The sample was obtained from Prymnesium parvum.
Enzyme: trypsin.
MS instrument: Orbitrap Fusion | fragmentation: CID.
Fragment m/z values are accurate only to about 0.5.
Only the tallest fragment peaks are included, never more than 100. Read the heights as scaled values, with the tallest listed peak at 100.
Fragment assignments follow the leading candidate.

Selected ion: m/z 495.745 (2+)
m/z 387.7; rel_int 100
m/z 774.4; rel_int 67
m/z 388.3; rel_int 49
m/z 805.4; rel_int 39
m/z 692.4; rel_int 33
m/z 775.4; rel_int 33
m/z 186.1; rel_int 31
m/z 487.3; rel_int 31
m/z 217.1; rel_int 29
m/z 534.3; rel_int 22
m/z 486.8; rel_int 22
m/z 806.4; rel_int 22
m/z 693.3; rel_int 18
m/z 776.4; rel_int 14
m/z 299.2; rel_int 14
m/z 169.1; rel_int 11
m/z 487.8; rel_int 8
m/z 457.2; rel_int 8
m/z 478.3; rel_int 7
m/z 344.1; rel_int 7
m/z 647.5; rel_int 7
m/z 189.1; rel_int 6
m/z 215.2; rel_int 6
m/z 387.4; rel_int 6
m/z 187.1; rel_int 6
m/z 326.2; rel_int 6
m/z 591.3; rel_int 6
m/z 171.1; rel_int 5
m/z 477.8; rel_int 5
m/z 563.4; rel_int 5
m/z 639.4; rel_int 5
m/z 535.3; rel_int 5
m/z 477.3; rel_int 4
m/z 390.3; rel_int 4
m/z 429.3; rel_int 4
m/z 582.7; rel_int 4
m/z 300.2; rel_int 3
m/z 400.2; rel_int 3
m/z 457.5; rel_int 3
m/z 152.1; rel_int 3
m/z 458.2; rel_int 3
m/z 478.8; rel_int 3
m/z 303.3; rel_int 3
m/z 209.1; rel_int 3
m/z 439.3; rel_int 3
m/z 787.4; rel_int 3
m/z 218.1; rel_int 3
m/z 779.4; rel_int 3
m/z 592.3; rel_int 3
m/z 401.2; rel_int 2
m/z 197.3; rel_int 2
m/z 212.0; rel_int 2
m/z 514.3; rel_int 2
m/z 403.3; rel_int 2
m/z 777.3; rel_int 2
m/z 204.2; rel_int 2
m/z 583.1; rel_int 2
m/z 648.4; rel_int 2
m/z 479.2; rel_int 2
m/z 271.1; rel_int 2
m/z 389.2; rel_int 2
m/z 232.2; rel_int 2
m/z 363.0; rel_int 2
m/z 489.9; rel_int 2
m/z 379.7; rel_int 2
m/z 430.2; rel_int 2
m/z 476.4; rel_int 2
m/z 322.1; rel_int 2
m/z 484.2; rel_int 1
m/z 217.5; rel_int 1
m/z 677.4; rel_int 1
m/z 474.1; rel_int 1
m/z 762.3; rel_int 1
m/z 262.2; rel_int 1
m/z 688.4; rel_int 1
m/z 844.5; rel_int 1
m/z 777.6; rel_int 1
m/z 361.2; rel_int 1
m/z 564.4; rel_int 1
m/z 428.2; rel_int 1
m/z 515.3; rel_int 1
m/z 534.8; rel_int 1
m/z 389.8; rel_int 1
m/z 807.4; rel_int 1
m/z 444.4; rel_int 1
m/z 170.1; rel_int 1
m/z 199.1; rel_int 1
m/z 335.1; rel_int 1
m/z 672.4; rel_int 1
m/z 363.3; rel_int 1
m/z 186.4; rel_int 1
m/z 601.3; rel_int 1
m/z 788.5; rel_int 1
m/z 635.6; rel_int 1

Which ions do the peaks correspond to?
186.1 (y2-H2O+) | 189.1 (a2+) | 204.2 (y2+) | 217.1 (b2+) | 303.3 (y3+) | 387.7 (y7++) | 486.8 (prec-H2O++) | 563.4 (y5+) | 564.4 (y5+ isotope) | 774.4 (y7+) | 775.4 (y7+ isotope) | 787.4 (b7+) | 788.5 (b7+ isotope)

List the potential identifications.
TDPNPYVGK (almost certain, 98%)

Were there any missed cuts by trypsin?
No.

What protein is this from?
Alternative oxidase (AB1Y20_011788, A0AB34IJH2), residues 294 to 302.